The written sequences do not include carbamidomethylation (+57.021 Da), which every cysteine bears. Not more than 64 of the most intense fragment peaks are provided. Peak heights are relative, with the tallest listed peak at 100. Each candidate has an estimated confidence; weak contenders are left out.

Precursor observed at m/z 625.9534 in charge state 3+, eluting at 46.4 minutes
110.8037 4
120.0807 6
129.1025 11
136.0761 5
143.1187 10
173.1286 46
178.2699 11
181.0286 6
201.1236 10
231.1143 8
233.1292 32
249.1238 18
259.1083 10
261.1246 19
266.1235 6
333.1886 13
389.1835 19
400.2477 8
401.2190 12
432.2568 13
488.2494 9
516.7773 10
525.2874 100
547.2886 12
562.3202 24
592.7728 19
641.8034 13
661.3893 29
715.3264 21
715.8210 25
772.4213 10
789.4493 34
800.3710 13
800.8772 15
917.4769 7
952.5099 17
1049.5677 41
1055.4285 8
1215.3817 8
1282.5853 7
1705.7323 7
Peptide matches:
* EFGIM[+15.9949]VKDEM[+31.9898]TDVTGR | 40%
Precursor neutral mass: 1874.838 Da
Marked peaks: 120.0807 imm. F, 249.1238 a2, 259.1083 b2-H2O, 333.1886 y3, 432.2568 y4, 547.2886 y5, 641.8034 y11 2+, 715.3264 y12 2+, 800.3710 y14 2+, 800.8772 y14 2+ isotope, 1055.4285 y9, 1282.5853 y11

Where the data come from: Sample source (organism): Homo sapiens. Conditions of this sample: strain: RPMI8226; material: myeloma cell line immunoprecipitate; genotype: transfected with HA-EZH2 plasmid; treatment: anti-HA immunoprecipitation (bait HA-EZH2); extract: anti-HA immunoprecipitate, SDS-PAGE gel band, trypsin digest. Protease used: trypsin. Precursors were fragmented using HCD; instrument: LTQ Orbitrap.